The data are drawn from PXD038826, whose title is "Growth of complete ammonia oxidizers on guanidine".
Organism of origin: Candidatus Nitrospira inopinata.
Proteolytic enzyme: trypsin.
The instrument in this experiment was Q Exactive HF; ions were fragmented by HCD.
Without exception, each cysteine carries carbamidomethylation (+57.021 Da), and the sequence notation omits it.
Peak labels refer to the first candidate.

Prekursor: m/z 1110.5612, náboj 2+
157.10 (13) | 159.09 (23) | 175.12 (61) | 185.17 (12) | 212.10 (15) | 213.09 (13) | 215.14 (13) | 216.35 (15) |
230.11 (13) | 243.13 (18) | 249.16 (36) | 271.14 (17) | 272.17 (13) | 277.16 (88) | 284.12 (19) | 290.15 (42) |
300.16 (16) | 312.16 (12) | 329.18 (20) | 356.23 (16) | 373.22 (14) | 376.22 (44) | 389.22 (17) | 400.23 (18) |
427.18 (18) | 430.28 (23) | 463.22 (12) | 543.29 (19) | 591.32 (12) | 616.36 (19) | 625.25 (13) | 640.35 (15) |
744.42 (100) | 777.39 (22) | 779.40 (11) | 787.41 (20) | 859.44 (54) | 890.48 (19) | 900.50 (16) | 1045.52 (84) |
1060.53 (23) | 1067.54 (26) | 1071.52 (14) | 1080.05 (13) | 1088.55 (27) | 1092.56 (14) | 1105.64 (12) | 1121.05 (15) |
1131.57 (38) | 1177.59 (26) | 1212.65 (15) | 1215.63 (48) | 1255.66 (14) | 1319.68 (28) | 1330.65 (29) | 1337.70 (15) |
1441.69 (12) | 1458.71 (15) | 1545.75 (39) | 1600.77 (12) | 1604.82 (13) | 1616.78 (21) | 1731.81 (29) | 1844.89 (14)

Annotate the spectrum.
| m/z | ion |
|---|---|
| 744.42 | y(7) |
| 277.16 | b(2) |
| 1045.52 | y(9) |
| 175.12 | y(1) |
| 859.44 | y(8) |
| 1215.63 | y(11) |
| 376.22 | b(3) |
| 1545.75 | y(14) |
| 249.16 | a(2) |
| 1731.81 | y(16) |
| 1330.65 | y(12) |
| 159.09 | W immonium |
| 430.28 | y(4) |
| 1616.78 | y(15) |
| 616.36 | y(5) |
| 300.16 | int IDA |
| 356.23 | y(3)-NH3 |
| 1458.71 | y(13) |
| 1844.89 | y(17) |
| 157.10 | int GV |
| 1441.69 | y(13)-NH3 |

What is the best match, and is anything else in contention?
LYVIDASQDGIWN[+0.9840]GAWGVVR
Reliability: secure, 99%

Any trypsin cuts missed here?
Zero.